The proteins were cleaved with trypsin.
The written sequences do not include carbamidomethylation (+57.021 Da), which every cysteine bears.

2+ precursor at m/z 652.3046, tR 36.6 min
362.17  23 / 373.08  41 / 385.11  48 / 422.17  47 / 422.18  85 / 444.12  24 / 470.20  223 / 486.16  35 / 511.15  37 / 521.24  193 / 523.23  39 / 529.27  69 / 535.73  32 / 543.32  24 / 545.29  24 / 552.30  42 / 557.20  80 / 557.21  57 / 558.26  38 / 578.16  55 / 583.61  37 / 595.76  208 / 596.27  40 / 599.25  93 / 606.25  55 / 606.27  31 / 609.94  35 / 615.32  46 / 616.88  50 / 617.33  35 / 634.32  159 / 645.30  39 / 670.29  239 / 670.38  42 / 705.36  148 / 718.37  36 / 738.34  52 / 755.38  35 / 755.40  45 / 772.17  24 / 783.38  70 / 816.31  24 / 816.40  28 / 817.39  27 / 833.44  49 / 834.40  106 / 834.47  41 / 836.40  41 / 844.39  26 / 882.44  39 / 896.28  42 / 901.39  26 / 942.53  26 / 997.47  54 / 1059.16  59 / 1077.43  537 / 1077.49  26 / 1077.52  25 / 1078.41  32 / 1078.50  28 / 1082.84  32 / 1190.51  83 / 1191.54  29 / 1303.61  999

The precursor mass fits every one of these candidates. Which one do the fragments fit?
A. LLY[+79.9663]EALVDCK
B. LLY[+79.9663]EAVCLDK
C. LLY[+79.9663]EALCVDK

A.

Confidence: confident
Fragment annotation:
373.08: Y[+79.9663]E internal
422.17: y3
444.12: Y[+79.9663]EA internal
470.20: b3
486.16: LY[+79.9663]E internal
521.24: y4
557.20: LY[+79.9663]EA internal
595.76: y9^2
599.25: b4
634.32: y5
670.29: b5
705.36: y6
783.38: b6
816.40: y7-18
817.39: y7-17
834.40: y7
882.44: b7
997.47: b8
1077.43: y8
1190.51: y9
1303.61: precursor